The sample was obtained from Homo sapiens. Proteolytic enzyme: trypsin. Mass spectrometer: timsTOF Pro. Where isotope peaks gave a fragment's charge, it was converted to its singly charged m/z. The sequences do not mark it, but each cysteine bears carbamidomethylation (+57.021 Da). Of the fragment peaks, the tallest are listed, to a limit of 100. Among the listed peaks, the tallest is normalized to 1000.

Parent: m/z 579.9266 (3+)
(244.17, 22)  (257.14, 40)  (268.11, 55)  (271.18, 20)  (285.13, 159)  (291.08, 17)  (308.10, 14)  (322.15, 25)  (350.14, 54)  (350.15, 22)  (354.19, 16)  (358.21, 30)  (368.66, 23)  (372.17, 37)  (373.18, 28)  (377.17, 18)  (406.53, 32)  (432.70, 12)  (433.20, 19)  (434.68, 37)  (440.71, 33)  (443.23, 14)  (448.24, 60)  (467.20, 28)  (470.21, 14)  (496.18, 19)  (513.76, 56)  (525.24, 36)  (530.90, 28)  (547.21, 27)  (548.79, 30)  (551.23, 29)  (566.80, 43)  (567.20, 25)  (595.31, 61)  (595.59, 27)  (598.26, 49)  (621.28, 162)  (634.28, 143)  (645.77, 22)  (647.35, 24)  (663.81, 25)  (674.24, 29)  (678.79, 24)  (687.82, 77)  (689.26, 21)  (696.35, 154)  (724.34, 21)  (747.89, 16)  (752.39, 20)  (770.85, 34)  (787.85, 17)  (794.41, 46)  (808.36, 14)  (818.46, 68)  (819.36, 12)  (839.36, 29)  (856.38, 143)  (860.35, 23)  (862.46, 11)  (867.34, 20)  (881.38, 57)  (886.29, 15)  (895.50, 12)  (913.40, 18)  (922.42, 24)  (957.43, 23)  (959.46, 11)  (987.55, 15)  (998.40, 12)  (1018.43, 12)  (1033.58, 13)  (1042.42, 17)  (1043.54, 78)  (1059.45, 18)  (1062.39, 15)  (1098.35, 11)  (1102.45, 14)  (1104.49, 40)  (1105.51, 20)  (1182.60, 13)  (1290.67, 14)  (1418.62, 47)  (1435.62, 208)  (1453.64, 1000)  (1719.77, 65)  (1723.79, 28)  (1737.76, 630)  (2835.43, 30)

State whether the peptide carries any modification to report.
No modifications to list.

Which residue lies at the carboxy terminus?
The residue is arginine (R).

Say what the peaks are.
y3 +CLR 448.24
y4 +F 595.31
y5 +T 696.35
y6 +C 856.38
y7 +T 957.43
y8 +F 1104.49
y9(2+) +H 621.28
y10(2+) +D 678.79
y11 +P 1453.64
b2 +FH 285.13
b5 +PDH 634.28
b8 +FTC 1042.42
b10(2+) +TF 645.77
y2-17 271.18
y6-17 839.36
y7-18(2+) 470.21
y11-18 1435.62
b7-18(2+) 432.70
a2 257.14
a3 354.19
parent 1737.76
PDHFT internal 598.26

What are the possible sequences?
{"FHPDHFTCTFCLR": "99%"}

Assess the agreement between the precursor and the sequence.
Theoretical m/z = 579.9257, thus error = +1.6 ppm.

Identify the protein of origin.
Transforming growth factor beta-1-induced transcript 1 protein (TGFB1I1, O43294), residues 424 to 436.

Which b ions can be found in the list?
b2, b5, b8 and b10.